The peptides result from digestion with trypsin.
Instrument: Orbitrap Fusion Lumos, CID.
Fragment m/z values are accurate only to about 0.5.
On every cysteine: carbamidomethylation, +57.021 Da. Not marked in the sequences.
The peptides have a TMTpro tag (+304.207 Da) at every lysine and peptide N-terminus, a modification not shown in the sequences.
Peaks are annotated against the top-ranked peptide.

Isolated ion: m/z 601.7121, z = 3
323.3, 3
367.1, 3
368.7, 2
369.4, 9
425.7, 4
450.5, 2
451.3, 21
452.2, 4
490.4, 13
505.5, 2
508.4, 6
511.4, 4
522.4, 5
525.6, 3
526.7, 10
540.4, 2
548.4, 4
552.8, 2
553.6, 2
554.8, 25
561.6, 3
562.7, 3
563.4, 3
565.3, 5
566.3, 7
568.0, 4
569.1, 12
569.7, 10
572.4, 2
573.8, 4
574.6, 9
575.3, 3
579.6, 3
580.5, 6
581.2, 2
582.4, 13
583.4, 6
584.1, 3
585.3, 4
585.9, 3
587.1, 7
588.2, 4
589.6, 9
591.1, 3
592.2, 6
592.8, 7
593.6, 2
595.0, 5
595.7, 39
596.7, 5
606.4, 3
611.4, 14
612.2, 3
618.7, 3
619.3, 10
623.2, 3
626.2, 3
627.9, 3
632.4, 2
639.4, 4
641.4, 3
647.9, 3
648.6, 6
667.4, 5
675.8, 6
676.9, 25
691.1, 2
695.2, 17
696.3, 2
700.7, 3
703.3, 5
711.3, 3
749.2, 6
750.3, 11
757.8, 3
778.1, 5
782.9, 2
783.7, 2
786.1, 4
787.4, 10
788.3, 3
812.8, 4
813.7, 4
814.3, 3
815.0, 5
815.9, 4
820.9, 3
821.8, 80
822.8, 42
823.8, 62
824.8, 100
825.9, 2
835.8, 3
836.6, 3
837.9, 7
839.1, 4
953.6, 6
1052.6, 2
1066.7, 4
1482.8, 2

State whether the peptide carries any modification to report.
No, none to report.

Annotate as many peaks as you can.
m/z 451.3: y1
m/z 582.4: y2
m/z 695.2: y3
m/z 824.8: y4
m/z 953.6: y5
m/z 1066.7: y6
m/z 369.4: b1(2+)
m/z 490.4: b3(2+)
m/z 554.8: b4(2+)
m/z 611.4: b5(2+)
m/z 676.9: b6(2+)
m/z 595.7: precursor-18(3+)
m/z 452.2: y1 M+1
m/z 583.4: y2 M+1
m/z 696.3: y3 M+1
m/z 825.9: y4 M+1

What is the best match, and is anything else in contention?
- KLEELMK 85%
- KIEELMK 10%
Mass alone cannot separate the I and L versions.